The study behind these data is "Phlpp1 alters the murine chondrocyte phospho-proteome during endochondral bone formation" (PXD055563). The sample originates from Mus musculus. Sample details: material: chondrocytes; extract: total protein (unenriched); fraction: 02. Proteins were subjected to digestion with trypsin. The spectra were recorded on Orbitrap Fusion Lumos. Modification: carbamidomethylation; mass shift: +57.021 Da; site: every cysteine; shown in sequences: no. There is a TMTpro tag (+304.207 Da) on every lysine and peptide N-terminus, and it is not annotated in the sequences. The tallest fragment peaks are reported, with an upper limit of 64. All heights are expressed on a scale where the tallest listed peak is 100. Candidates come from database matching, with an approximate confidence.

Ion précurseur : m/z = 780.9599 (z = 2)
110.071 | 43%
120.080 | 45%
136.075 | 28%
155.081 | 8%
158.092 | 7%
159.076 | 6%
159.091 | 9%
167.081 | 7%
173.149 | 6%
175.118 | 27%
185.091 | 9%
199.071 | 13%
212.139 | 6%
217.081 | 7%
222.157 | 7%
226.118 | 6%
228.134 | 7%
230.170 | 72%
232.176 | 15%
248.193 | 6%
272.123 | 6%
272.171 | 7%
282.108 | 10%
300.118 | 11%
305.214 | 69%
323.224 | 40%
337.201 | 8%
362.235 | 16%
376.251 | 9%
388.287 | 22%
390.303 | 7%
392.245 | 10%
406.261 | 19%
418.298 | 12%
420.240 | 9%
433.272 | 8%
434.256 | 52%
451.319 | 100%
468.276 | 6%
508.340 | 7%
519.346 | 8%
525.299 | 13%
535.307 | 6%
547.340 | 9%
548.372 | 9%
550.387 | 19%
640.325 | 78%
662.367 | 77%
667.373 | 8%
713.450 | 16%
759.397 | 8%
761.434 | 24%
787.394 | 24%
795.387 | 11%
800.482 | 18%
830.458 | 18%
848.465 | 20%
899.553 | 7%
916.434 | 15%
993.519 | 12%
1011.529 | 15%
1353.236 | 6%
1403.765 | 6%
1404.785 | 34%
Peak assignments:
  451.319 y1
  662.367 b3
  305.214 whole tag
  434.256 b1
  136.075 immonium Y
  761.434 b4
  848.465 b5
  406.261 a1
  550.387 y2
  800.482 y4
  830.458 b5-H2O
  713.450 y3
  1011.529 b6
  993.519 b6-H2O
  547.340 b2
  519.346 a2
  899.553 y5
Call: EIDVSYVK
Match confidence: very strong, 99%
Other contenders: none close
Modifications: only the fixed ones | Chemical formula: C59[13C]14H119N11[15N]4O21 | Calculated mass: 1559.9056 Da | Intensity explained: 42% | Cleavages seen: 7 of 7 | Neutral mass: 1559.905 Da | Order taken from the database: none